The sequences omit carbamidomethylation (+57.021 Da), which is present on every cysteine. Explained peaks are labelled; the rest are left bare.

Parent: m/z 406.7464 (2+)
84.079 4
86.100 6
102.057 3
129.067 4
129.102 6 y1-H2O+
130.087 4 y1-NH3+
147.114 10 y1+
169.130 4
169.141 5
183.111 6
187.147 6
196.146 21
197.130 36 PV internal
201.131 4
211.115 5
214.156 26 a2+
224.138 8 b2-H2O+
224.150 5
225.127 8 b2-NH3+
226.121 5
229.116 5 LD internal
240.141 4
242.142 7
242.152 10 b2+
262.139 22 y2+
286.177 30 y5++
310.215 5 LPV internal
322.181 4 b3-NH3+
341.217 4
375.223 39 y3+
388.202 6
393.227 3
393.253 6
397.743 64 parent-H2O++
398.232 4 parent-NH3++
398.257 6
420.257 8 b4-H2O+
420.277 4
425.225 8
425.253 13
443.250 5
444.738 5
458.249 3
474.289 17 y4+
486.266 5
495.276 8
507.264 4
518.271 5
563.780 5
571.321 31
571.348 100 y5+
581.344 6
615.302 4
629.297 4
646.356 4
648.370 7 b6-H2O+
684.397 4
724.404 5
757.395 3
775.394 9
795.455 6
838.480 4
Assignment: QLPVLDK, probability 0.99
Modified residues: none; Elemental formula: C37H65N9O11; Calculated monoisotopic mass: 811.4804 Da; Mass error: -2.6 ppm; Measured neutral mass: 811.478 Da; Stretches of unproven order: Q1-L2

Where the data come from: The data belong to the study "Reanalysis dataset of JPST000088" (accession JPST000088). Taxon: Homo sapiens. Proteins were cut into peptides with trypsin. Source instrument: TripleTOF 5600.